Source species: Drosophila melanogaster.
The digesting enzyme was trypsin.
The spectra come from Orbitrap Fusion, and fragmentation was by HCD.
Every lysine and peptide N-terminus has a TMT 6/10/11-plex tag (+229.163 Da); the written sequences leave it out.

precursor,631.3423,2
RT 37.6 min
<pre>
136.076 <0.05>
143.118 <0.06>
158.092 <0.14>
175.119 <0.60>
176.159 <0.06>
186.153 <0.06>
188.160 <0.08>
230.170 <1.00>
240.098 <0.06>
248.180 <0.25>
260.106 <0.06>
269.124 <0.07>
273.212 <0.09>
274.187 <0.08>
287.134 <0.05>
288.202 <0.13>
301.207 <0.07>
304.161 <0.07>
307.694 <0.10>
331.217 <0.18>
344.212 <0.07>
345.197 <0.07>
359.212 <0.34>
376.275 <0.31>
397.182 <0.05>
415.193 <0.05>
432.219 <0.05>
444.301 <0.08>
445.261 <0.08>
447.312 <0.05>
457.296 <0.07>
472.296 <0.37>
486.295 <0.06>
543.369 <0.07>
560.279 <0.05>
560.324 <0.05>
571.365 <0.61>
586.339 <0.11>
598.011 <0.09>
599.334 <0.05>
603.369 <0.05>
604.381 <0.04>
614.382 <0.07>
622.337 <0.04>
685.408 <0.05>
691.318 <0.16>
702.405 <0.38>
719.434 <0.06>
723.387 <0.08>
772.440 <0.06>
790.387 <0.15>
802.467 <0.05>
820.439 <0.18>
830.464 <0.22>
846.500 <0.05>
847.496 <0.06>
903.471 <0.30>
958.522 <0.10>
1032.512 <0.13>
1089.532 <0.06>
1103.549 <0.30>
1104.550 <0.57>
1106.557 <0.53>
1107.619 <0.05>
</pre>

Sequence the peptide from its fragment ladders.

Precursor at m/z 631.3423 and 2+, hence neutral mass 1260.670 Da.

y ions, from the C-terminus, starting at water plus a proton (19.018):
y1 175.119: +156.101 = R
y2 304.161: +129.042 = E
y3 432.219: +128.058 = Q
y4 560.279: +128.060 = Q
y5 691.318: +131.039 = M
y6 790.387: +99.069 = V
y7 903.471: +113.084 = L/I
From the final y ion to the full peptide (MH+): 358.21 = E with the terminal +229.16

From the N-terminus, the b series, with one proton (1.007) as its origin:
b1 359.212: +358.205 = E with the terminal +229.16
b2 472.296: +113.084 = L/I
b3 571.365: +99.069 = V
b4 702.405: +131.040 = M
b5 830.464: +128.059 = Q
b6 958.522: +128.058 = Q
From the end of the b ladder to the whole peptide (MH+, less water): 285.14 = perhaps E + R, or V + W (order unknown)

We match the spectrum to ELVMQQER, calculated mass 1260.670 Da. The mass differences alone cannot distinguish L from I.

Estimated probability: 0.99
Assigned peaks: [(158.092, "y1-NH3+"), (175.119, "y1+"), (230.170, "whole tag"), (260.106, "int. MQ"), (287.134, "y2-NH3+"), (304.161, "y2+"), (331.217, "a1+"), (359.212, "b1+"), (415.193, "y3-NH3+"), (432.219, "y3+"), (444.301, "a2+"), (472.296, "b2+"), (543.369, "a3+"), (560.279, "y4+"), (571.365, "b3+"), (622.337, "p-H2O++"), (691.318, "y5+"), (702.405, "b4+"), (790.387, "y6+"), (802.467, "a5+"), (830.464, "b5+"), (903.471, "y7+"), (958.522, "b6+")]